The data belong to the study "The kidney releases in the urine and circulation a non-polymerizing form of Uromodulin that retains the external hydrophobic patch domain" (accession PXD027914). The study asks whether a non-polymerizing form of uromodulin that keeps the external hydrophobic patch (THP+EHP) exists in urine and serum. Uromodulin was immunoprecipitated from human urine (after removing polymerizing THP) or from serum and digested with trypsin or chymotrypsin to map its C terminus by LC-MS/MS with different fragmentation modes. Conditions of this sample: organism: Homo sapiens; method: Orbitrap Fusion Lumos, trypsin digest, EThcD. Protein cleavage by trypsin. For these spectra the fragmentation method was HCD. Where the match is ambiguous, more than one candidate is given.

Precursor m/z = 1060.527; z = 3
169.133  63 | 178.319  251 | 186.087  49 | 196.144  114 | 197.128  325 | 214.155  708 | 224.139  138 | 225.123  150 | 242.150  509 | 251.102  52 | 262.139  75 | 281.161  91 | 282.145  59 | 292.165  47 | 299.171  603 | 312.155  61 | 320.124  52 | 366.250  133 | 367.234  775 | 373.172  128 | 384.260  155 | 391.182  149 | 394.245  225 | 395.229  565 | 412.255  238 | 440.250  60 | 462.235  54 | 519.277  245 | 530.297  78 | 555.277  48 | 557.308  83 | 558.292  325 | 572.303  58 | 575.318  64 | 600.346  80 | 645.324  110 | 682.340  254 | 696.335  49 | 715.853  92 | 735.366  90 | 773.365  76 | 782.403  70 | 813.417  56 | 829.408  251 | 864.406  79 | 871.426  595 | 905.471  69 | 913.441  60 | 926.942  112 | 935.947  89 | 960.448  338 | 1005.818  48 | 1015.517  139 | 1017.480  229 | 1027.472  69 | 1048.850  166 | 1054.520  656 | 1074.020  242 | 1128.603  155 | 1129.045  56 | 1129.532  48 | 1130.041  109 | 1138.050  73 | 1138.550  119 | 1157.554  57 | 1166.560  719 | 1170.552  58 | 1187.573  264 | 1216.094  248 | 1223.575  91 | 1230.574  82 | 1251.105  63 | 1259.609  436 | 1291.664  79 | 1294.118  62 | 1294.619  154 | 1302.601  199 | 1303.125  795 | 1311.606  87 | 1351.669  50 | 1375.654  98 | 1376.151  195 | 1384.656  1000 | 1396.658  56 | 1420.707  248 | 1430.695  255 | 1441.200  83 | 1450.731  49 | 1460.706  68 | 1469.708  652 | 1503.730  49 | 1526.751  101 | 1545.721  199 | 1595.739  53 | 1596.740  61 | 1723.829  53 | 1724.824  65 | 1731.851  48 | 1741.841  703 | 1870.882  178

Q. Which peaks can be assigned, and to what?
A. 169.13: internal-PV-CO; 186.09: internal-GQ; 197.13: internal-PV; 214.16: a2+; 224.14: b2-H2O+; 225.12: b2-NH3+; 242.15: b2+; 251.10: internal-YS; 262.14: y2+; 281.16: b3-H2O+; 282.15: b3-NH3+; 292.17: internal-YK; 299.17: b3+; 312.16: internal-PVD; 373.17: y3-H2O+; 384.26: a4+; 391.18: y3+; 394.25: b4-H2O+; 395.23: b4-NH3+; 412.26: b4+; 440.25: internal-PVDK; 462.24: internal-GQLY; 519.28: y4+; 555.28: internal-PVDKD; 557.31: b5-H2O+; 558.29: b5-NH3+; 575.32: b5+; 645.32: b6-NH3+; 682.34: y5+; 715.85: y11++; 773.37: y12++; 829.41: y6+; 871.43: y14++; 905.47: b9+; 926.94: y15-H2O++; 935.95: y15++; 960.45: y7+; 1015.52: b10-H2O+; 1017.48: y16++; 1054.52: precursor-H2O+++; 1074.02: y17++; 1128.60: b11-H2O+; 1129.05: y18-H2O++; 1129.53: y18-NH3++; 1130.04: y18-NH3++ isotope; 1138.05: y18++; 1138.55: y18++ isotope; 1157.55: y19-H2O++; 1166.56: y19++; 1170.55: y9-NH3+; 1187.57: y9+; 1216.09: y20++; 1251.11: y21-NH3++; 1259.61: y21++; 1291.66: b12-H2O+; 1294.12: y22-H2O++; 1294.62: y22-NH3++; 1302.60: y10+; 1303.13: y22++; 1375.65: y23-H2O++; 1376.15: y23-NH3++; 1384.66: y23++; 1420.71: b13-H2O+; 1430.70: y11+; 1441.20: y24++; 1460.71: y25-H2O++; 1469.71: y25++; 1545.72: y12+; 1723.83: y14-H2O+; 1724.82: y14-NH3+; 1731.85: b16-H2O+; 1741.84: y14+; 1870.88: y15+

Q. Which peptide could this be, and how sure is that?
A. QLGIYSSVGQLYEPVDKDQVMFYKEDK
Certainty: very high

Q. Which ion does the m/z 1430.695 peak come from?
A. m/z 1430.695 = y11+; the last 11 residues (KDQVMFYKEDK), charge 1+.

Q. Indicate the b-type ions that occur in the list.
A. b2, b3, b4, b5 and b9.

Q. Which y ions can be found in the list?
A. y2, y3, y4, y5, y6, y7, y9, y10, y11, y12, y14, y15, y16, y17, y18, y19, y20, y21, y22, y23, y24 and y25.